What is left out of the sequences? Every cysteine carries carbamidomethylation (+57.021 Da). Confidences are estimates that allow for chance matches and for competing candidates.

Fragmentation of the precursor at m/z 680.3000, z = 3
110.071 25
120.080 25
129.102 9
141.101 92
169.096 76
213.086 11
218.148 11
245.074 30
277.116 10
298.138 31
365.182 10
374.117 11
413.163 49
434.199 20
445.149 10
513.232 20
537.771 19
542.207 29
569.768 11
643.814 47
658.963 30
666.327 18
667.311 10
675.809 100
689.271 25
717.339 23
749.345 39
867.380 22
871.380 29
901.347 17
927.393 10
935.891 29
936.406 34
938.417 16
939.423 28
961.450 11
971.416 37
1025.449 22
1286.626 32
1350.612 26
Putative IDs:
#1 PAEDEFPDLSAHNNHM(ox)AK (confidence 99%)
Modifications: oxidation on M16
Elemental formula: C86H127N25O31S
Mass error: -3.4 ppm
Source protein: Creatine kinase B-type (CKB, P12277)
Species: Homo sapiens
Precursor neutral mass: 2037.878 Da
Fragment assignments: 110.071 [H immonium], 120.080 [F immonium], 129.102 [y1-H2O+], 141.101 [a2+], 169.096 [b2+], 213.086 [internal PD], 218.148 [y2+], 245.074 [internal ED], 277.116 [internal EF], 298.138 [b3+], 365.182 [y3+], 374.117 [internal EDE], 413.163 [b4+], 434.199 [y7++], 445.149 [internal AEDE], 513.232 [y9++], 537.771 [y10-CH4SO++], 542.207 [b5+], 569.768 [y10++], 643.814 [y12-CH4SO++], 658.963 [precursor-CH4SO+++], 666.327 [y6-CH4SO+], 675.809 [y12++], 689.271 [b6+], 717.339 [y13-CH4SO++], 749.345 [y13++], 867.380 [y7+], 871.380 [y15++], 901.347 [b8+], 927.393 [y16-NH3++], 935.891 [y16++], 938.417 [y8+], 961.450 [y9-CH4SO+], 971.416 [y17++], 1025.449 [y9+], 1350.612 [y12+]

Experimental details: Species of origin: Homo sapiens. Precursor fragmentation: HCD.